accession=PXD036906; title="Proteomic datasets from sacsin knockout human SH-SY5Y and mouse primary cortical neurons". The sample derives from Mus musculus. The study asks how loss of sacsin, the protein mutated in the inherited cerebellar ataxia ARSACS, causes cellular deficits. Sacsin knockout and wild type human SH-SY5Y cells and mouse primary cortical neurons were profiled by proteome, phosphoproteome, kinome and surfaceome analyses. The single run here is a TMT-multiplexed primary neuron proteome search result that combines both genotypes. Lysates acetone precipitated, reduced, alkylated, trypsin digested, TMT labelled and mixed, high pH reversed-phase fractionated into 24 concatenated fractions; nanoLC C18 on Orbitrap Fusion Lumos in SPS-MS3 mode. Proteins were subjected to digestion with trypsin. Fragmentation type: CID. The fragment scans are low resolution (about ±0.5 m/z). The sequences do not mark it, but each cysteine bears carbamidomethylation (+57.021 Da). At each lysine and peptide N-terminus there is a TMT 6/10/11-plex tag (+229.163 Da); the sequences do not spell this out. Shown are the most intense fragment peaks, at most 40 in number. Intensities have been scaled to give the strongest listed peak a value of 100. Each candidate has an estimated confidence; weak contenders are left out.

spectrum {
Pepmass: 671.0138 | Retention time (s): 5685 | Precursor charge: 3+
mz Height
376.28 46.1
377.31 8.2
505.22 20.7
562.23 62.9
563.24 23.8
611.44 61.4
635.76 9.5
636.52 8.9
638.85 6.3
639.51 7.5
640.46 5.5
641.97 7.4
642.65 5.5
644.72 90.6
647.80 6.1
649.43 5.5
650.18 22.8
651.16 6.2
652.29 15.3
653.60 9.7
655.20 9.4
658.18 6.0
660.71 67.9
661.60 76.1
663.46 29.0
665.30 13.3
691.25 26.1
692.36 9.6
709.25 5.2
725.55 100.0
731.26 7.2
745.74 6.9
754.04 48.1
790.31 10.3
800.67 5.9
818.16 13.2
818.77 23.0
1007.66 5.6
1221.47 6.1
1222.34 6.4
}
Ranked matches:
1. DGETVEFDVVEGEK (secure)
Modifications: only the fixed ones; Formula: C82[13C]8H141N17[15N]2O32; Cleavages seen: 6 of 13; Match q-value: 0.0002; Neutral mass: 2010.020 Da; Termini: one end was not made by the enzyme; Residues the ladder does not order: D1-V5, E6-V9
Assignments: b11^2+ 725.55, b10^2+ 660.71, y3 562.23, b9^2+ 611.44, b12^2+ 754.04, y1 376.28, y4 691.25, y3 M+1 563.24, b13^2+ 818.77, y2 505.22, b10-H2O^2+ or b10-NH3^2+ 652.29, parent-H2O^3+ 665.30, y5 790.31, y4 M+1 692.36, y1 M+1 377.31, b5 731.26, b9 1221.47